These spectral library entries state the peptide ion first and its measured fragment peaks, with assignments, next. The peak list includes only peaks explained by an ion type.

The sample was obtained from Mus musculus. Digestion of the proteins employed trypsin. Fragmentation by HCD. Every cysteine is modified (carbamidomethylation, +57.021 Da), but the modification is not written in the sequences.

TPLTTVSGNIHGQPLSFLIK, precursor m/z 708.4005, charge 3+
BEGIN PEAKS
[147.113, 100] [y1]
[906.503, 89] [y17^2+]
[226.118, 83] [int. VSG-H2O]
[171.113, 75] [a2]
[199.108, 70] [b2]
[817.526, 69] [y7]
[700.385, 67] [b7]
[1002.602, 63] [y9]
[312.192, 59] [b3]
[1139.664, 57] [y10]
[755.925, 57] [y14^2+]
[805.468, 52] [y15^2+]
[855.980, 51] [y16^2+]
[260.198, 49] [y2]
[294.181, 45] [b3-H2O]
[244.130, 36] [int. VSG]
[570.332, 32] [y10^2+]
[702.375, 32] [b14^2+]
[897.502, 30] [y17-H2O^2+]
END PEAKS
Match confidence: 0.99